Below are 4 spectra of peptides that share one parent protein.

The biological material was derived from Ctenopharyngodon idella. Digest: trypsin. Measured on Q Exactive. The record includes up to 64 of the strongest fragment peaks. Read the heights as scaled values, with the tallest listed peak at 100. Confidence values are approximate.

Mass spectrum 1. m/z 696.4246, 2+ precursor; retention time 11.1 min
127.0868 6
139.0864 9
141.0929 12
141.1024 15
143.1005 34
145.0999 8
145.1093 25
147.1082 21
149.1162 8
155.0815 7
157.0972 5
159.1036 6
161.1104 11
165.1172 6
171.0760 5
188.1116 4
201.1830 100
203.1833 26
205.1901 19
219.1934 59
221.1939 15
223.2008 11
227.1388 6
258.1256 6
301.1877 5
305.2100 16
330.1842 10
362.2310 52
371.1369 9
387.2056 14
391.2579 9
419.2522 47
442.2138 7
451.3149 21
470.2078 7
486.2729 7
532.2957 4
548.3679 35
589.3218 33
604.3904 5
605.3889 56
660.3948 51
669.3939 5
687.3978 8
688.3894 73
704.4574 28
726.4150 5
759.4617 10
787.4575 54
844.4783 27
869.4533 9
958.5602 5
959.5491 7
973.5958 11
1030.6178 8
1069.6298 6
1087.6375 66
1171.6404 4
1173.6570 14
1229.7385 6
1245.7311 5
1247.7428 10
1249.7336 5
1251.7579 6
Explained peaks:
* 305.2100 = tag ion
* 362.2310 = b1
* 391.2579 = a2
* 419.2522 = b2
* 451.3149 = y1
* 532.2957 = b3
* 548.3679 = y2
* 589.3218 = b4
* 605.3889 = y3
* 660.3948 = a5
* 688.3894 = b5
* 704.4574 = y4
* 759.4617 = a6
* 787.4575 = b6
* 844.4783 = b7
* 973.5958 = y7
* 1030.6178 = y8
Interpretation: (+304.21)-GGP(+15.99)GVVGPK(+304.21)
Match confidence: fairly confident, 90%
Lower-ranked matches: -

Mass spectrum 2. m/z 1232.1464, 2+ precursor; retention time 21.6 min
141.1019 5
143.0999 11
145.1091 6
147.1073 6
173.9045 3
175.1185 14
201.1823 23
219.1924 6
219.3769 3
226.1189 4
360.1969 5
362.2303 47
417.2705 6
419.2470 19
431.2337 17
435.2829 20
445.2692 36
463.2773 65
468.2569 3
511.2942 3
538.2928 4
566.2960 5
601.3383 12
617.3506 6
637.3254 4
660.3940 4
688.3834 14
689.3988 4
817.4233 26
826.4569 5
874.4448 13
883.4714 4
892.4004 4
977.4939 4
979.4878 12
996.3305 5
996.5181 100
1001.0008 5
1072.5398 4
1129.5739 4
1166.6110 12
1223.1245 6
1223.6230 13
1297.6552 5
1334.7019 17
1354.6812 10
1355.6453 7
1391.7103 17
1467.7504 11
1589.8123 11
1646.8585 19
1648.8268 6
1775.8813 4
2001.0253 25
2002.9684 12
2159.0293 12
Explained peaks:
* 175.1185 = y1
* 360.1969 = y3
* 362.2303 = b1
* 431.2337 = y4
* 435.2829 = a2
* 445.2692 = b2-H2O
* 463.2773 = b2
* 601.3383 = y6
* 617.3506 = b4
* 660.3940 = a5
* 688.3834 = b5
* 817.4233 = b6
* 826.4569 = y8
* 874.4448 = b7
* 883.4714 = y9
* 979.4878 = y10-NH3
* 996.5181 = y10
* 1001.0008 = y22(2+)
* 1072.5398 = b9
* 1129.5739 = b10
* 1166.6110 = y12
* 1223.1245 = precursor-H2O(2+)
* 1223.6230 = precursor-NH3(2+)
* 1297.6552 = b12
* 1334.7019 = y14
* 1354.6812 = b13
* 1391.7103 = y15
* 1467.7504 = b14
* 1589.8123 = y17
* 1646.8585 = y18
* 1775.8813 = y19
* 2001.0253 = y22
Interpretation: (+304.21)-GTPGAEGPTGPAGIP(+15.99)GPQGIAGQR
Match confidence: fairly confident, 90%
Lower-ranked matches: -

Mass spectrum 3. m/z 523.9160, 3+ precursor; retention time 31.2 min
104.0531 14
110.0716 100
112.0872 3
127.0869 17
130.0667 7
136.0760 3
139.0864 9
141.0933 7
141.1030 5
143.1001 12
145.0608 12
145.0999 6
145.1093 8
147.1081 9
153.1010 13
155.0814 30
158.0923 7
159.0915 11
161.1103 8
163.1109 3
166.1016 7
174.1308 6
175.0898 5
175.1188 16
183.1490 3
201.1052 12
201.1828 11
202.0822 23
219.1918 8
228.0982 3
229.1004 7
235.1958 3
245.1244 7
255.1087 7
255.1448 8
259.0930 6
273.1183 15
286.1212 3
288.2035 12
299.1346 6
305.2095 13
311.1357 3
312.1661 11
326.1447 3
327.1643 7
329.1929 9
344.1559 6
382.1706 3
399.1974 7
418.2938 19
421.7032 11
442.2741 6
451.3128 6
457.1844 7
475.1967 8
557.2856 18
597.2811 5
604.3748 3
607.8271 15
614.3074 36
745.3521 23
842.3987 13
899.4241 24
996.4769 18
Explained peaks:
* 104.0531 = imm(M)
* 112.0872 = imm(R-NH3)
* 145.0608 = b2
* 158.0923 = y1-NH3
* 175.1188 = y1
* 202.0822 = b3
* 245.1244 = a4
* 255.1087 = b4-H2O
* 255.1448 = y2-NH3
* 273.1183 = b4
* 286.1212 = int(GPM)
* 312.1661 = y3-NH3
* 329.1929 = y3
* 421.7032 = y8(2+)
* 457.1844 = b6-H2O
* 475.1967 = b6
* 557.2856 = y5
* 597.2811 = y6-NH3
* 614.3074 = y6
* 745.3521 = y7
* 842.3987 = y8
* 899.4241 = y9
* 996.4769 = y10
Interpretation: SGGAMAVPGPMGPMGPR
Match confidence: confident, 98%
Lower-ranked matches: -

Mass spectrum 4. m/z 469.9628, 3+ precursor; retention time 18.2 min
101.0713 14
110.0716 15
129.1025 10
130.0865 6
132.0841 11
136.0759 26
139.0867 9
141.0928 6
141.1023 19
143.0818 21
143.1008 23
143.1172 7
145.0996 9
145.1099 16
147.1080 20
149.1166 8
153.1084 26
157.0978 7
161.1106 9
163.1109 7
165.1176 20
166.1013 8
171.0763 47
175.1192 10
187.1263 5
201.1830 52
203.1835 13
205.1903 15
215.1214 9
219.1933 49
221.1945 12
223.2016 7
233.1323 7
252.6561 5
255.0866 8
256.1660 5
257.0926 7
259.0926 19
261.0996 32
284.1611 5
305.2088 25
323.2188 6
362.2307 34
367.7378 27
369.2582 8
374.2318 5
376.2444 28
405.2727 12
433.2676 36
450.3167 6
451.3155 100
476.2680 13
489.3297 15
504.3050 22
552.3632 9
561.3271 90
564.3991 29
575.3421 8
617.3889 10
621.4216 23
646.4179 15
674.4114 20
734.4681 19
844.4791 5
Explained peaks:
* 284.1611 = int(GLP(+15.99))
* 305.2088 = tag ion
* 362.2307 = b1
* 367.7378 = y4(2+)
* 405.2727 = a2
* 433.2676 = b2
* 451.3155 = y1
* 504.3050 = b3
* 561.3271 = b4
* 564.3991 = y2
* 621.4216 = y3
* 646.4179 = a5
* 674.4114 = b5
* 734.4681 = y4
* 844.4791 = b7
Interpretation: (+304.21)-GAAGLP(+15.99)GLK(+304.21)
Match confidence: fairly confident, 90%
Lower-ranked matches: -

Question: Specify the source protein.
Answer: Collagen type I alpha 1 (COLlA1, E2GK07).

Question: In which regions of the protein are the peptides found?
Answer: SGGAMAVPGPMGPMGPR (156-172), GGPGVVGPK (497-505), GAAGLPGLK (719-727), GTPGAEGPTGPAGIPGPQGIAGQR (920-943).

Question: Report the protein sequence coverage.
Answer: 59 of 1448 residues; coverage 4%.